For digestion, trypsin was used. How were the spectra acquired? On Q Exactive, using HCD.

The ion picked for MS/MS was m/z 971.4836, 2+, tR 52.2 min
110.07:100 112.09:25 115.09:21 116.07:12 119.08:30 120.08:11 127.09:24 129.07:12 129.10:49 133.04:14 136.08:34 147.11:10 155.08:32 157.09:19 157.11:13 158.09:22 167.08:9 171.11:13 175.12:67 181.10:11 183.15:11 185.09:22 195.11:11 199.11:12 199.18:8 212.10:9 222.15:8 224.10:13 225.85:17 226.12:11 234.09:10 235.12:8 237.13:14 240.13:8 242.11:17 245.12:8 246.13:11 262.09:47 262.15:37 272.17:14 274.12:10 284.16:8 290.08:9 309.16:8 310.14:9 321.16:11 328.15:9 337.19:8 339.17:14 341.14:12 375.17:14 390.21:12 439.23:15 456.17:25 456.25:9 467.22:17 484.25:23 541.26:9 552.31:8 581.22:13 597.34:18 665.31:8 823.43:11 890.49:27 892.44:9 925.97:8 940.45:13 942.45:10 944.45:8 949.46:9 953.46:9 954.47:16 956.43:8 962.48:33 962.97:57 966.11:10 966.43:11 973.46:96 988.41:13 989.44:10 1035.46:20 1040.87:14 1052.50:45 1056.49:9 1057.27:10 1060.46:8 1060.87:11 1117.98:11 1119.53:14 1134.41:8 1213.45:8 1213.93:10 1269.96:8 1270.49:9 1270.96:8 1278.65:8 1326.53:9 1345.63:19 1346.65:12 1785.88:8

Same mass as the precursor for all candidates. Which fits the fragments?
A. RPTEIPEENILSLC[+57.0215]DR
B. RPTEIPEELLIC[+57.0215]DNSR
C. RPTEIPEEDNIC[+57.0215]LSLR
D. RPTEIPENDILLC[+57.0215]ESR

D fits best. The matched b and y ions number 7 for A, 8 for B, 7 for C and 11 for D.

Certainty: confident, 99%
Peaks accounted for: 112.09 -> imm(R-NH3) | 133.04 -> imm(C(cam)) | 157.11 -> y1-H2O | 158.09 -> y1-NH3 | 175.12 -> y1 | 237.13 -> b2-NH3 | 245.12 -> y2-NH3 | 262.15 -> y2 | 341.14 -> internal PEN | 456.17 -> internal PEND | 467.22 -> b4-NH3 | 484.25 -> b4 | 597.34 -> b5 | 823.43 -> b7 | 890.49 -> y7 | 962.48 -> precursor-H2O 2+ | 962.97 -> precursor-NH3 2+ | 1035.46 -> b9-NH3 | 1052.50 -> b9 | 1119.53 -> y9 | 1278.65 -> b11 | 1345.63 -> y11 | 1785.88 -> y15